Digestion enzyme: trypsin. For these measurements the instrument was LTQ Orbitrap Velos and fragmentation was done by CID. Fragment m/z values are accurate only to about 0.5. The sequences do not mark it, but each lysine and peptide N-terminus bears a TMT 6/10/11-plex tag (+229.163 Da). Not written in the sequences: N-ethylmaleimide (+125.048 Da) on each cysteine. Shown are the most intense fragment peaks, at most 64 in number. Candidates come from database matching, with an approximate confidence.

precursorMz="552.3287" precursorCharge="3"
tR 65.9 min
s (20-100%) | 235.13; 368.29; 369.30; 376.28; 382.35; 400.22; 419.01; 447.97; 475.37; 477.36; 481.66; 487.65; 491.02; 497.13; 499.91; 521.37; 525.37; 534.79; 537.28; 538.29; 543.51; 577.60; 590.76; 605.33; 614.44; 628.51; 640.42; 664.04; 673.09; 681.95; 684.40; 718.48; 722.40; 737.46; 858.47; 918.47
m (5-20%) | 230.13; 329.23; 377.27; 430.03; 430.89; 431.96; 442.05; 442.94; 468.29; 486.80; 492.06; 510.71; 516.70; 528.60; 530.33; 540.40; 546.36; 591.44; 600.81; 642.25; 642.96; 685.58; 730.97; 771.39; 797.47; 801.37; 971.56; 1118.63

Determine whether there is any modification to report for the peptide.
None.

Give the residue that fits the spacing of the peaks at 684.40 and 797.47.
A difference of 113.07 is observed; it matches leucine or isoleucine (L/I), residue mass 113.08.

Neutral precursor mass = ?
The calculation (m/z − 1.00728) × 3 returns 1653.964 Da.

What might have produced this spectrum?
LISAPFLFHPQR (prob. 99%)

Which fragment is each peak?
- y3, 400.22
- y4, 537.28
- y5, 684.40
- y6, 797.47
- y8++, 521.37
- y10++, 600.81
- b3, 543.51
- b4, 614.44
- b6, 858.47
- b6++, 430.03
- b7, 971.56
- b7++, 486.80
- b8, 1118.63
- b9++, 628.51
- y10-H2O++, 591.44
- b3-H2O, 525.37
- b7-H2O++, 477.36
- p-H2O+++, 546.36
- y5 isotope, 685.58

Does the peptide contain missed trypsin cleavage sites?
No missed cleavages.

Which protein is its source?
Galectin-12 (Lgals12, Q91VD1), residues 252 to 263.